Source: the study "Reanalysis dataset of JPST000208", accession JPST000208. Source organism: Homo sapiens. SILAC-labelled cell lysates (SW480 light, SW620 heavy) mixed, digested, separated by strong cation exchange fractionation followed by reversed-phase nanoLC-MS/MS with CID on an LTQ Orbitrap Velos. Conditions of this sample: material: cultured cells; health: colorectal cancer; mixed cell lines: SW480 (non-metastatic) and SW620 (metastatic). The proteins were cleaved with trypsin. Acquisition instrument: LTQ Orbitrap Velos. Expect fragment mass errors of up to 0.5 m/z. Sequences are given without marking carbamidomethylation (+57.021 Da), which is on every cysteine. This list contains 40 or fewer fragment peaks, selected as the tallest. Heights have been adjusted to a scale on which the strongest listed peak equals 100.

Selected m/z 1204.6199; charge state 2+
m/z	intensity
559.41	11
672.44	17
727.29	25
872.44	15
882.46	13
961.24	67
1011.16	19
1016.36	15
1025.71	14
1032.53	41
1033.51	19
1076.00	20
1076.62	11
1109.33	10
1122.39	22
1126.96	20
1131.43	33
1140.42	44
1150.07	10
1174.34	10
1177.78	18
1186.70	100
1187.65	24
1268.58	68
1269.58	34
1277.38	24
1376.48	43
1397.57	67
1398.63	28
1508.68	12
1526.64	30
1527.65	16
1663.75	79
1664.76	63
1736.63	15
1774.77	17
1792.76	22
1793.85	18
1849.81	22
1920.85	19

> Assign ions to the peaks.
y5+ 559.41, y6+ 672.44, b7-H2O+ 727.29, y8+ 872.44, b8+ 882.46, y16++ or b17++ 961.24, y17-H2O++ 1016.36, y17++ 1025.71, y9+ 1032.53, y9+ isotope 1033.51, y18++ 1076.00, b10-H2O+ 1122.39, y19++ 1126.96, y10+ 1131.43, b10+ 1140.42, y11+ 1268.58, y11+ isotope 1269.58, b11+ 1277.38, b12+ 1376.48, y12+ 1397.57, y12+ isotope 1398.63, y13-H2O+ 1508.68, y13+ 1526.64, y13+ isotope 1527.65, y14+ 1663.75, y14+ isotope 1664.76, b15+ 1736.63, y15-H2O+ 1774.77, y15+ 1792.76, y15+ isotope 1793.85, b16+ 1849.81, y16+ 1920.85

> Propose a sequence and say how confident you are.
VGTTEKEHEEHVCSILASLLR (confidence 99%)

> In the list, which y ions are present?
y5, y6, y8, y9, y10, y11, y12, y13, y14, y15, y16, y17, y18 and y19.

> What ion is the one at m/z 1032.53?
The annotation at m/z 1032.53 is y9+, which stands for the last 9 residues (CSILASLLR), charge 1+.

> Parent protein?
Beta-catenin-like protein 1 (CTNNBL1, Q8WYA6), residues 396 to 416.

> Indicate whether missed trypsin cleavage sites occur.
The peptide has 1, after K6.